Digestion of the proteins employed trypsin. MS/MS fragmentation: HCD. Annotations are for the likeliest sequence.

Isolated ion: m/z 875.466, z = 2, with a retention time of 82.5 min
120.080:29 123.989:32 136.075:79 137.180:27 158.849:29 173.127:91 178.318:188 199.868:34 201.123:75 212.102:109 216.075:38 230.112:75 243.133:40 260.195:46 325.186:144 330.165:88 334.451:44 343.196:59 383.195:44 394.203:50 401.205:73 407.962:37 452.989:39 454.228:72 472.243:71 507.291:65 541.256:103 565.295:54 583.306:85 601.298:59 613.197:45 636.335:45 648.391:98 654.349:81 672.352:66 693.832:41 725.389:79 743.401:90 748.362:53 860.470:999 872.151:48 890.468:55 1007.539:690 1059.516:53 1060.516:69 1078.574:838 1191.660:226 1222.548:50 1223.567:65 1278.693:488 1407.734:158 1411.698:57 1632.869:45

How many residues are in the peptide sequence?
17 residues.

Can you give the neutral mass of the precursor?
First m/z − 1.00728, then × 2: 1748.917 Da.

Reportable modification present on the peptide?
No modifications to list.

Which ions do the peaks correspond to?
260.195: y2, 648.391: y6, 860.470: y8, 1007.539: y9, 1078.574: y10, 1191.660: y11, 1278.693: y12, 1407.734: y13, 230.112: b3, 343.196: b4, 472.243: b5, 672.352: b7, 743.401: b8, 890.468: b9, 212.102: b3-H2O, 325.186: b4-H2O, 454.228: b5-H2O, 541.256: b6-H2O, 654.349: b7-H2O, 725.389: b8-H2O, 173.127: internal SL-CO, 201.123: internal SL, 243.133: internal LE, 330.165: internal SLE, 401.205: internal ASLE, 120.080: imm(F)

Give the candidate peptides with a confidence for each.
- AASLESLAFPDSSTILK (prob. 99%)

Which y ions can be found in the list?
y2, y6, y8, y9, y10, y11, y12 and y13.

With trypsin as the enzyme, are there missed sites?
Zero.

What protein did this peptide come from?
Pyruvate dehydrogenase E1 component subunit beta (RHTO0S_02e11936g, A0A061AJ92, Rhodotorula toruloides), residues 379 to 395 (other genes whose proteins hold it: 2).

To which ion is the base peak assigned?
The identity of the m/z 860.470 peak is y8: the last 8 residues (PDSSTILK), charge 1+.